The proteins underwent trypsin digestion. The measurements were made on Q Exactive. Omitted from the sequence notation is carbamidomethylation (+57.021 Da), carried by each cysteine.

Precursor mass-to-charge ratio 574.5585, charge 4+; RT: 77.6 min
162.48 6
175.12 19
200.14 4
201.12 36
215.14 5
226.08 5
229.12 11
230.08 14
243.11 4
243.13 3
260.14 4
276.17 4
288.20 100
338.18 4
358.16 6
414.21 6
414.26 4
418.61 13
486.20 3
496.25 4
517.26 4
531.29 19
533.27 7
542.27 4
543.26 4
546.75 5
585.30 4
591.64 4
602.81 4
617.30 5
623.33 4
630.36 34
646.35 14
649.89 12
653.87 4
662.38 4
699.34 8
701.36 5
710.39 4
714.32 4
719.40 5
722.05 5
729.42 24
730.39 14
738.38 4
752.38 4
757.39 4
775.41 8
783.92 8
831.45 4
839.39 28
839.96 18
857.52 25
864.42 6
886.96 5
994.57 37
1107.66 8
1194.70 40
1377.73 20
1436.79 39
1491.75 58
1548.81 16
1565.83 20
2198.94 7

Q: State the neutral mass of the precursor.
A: Evaluating 4 × (m/z − 1.00728) gives 2294.205 Da.

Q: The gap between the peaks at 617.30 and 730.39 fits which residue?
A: The separation is 113.09, consistent with leucine or isoleucine (L/I) at residue mass 113.08.

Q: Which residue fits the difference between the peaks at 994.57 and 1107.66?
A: With a residue mass of 113.08, leucine or isoleucine (L/I) matches the gap of 113.09.

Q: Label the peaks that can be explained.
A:
y1 +R 175.12
y2 +L 288.20
y4 +QD 531.29
y5 +V 630.36
y6 +V 729.42
y7 +K 857.52
y8 +H 994.57
y9 +L 1107.66
y10 +S 1194.70
y12 +NQ 1436.79
y13 +E 1565.83
y14++ +L 839.96
y18+++ 722.05
b2 +MK 260.14
b5 +DLE 617.30
b6 +L 730.39
y12-NH3++ 710.39
y14-NH3++ 831.45
b13-H2O 1548.81
int. SL 201.12
int. LE-CO 215.14
int. DL 229.12
int. NQ 243.11
int. LE 243.13
int. SLH 338.18
int. DLE 358.16

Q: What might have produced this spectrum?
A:
1) MKDLELENQSLHKVVQDLR (0.99)

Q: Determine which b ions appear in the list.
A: b2, b5 and b6.

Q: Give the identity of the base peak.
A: The m/z 288.20 peak is y2, meaning the last 2 residues (LR), charge 1+.

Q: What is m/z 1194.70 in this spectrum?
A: m/z 1194.70: y10, the last 10 residues (SLHKVVQDLR), charge 1+.

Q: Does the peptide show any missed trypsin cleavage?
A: Missed cleavage count: 2; located after K2 and K13.